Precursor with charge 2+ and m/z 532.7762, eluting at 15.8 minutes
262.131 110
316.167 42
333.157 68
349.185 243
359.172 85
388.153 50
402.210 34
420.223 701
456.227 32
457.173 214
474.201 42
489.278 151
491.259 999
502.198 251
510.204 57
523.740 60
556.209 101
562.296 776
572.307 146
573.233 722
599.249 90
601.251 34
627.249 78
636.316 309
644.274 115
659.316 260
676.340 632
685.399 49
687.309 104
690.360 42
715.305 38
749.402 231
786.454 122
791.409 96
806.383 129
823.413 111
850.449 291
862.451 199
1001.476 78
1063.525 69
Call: DVTLM(ox)TNVR
Estimated confidence: confident, 99%
Mods: oxidation on M5
Formula: C43H77N13O16S
Error: +4.4 ppm
Intensity explained: 16%
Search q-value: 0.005
Residues whose order the peaks leave open: D1-V2, T6-R9
Assigned peaks: {"489.278": "y4", "636.316": "y5", "659.316": "b6-H2O", "685.399": "y6-CH4SO", "749.402": "y6", "850.449": "y7"}

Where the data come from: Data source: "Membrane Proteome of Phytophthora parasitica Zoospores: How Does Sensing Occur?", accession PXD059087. Source species: Phytophthora nicotianae. Experimental condition: material: zoospore flagella membrane fraction; time: zoospore stage; medium: V8 liquid medium, then 2% water agar for 7 days, zoospores released in water; extract: membrane-enriched (Mem-PER), SDS-PAGE gel band in-gel tryptic digest. Digestion protease: trypsin. Analysis was carried out on timsTOF Pro.